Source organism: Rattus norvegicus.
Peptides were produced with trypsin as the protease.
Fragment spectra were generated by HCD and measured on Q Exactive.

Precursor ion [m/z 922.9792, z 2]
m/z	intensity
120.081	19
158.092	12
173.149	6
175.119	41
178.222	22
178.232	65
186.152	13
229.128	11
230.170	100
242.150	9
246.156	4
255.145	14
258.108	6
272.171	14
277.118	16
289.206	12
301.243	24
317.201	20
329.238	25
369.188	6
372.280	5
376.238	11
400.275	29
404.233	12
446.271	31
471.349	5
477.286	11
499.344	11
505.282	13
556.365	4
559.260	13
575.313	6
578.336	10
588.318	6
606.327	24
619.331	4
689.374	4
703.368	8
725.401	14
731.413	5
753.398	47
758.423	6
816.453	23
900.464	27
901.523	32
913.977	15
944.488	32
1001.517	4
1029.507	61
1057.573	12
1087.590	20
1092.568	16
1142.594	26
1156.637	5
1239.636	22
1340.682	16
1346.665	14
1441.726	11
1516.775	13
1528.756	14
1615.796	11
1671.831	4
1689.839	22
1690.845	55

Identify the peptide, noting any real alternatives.
(tmt)-SSTTFFELQESIAR - confident

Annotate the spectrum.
{"230.170": "whole tag", "1029.507": "b7", "753.398": "b5", "175.119": "y1", "446.271": "y4", "900.464": "b6", "1142.594": "b8", "606.327": "b4", "816.453": "y7", "1239.636": "y10", "317.201": "b1", "120.081": "immonium F", "277.118": "internal-FE", "1092.568": "y9", "1340.682": "y11", "913.977": "precursor-H2O++", "1528.756": "y13", "725.401": "a5", "505.282": "b3", "289.206": "a1", "404.233": "b2", "158.092": "y1-NH3", "477.286": "a3", "229.128": "y2-NH3", "376.238": "a2", "1441.726": "y12", "578.336": "a4", "242.150": "internal-LQ", "703.368": "y6", "588.318": "b4-H2O", "258.108": "internal-QE", "575.313": "y5", "246.156": "y2", "1001.517": "a7"}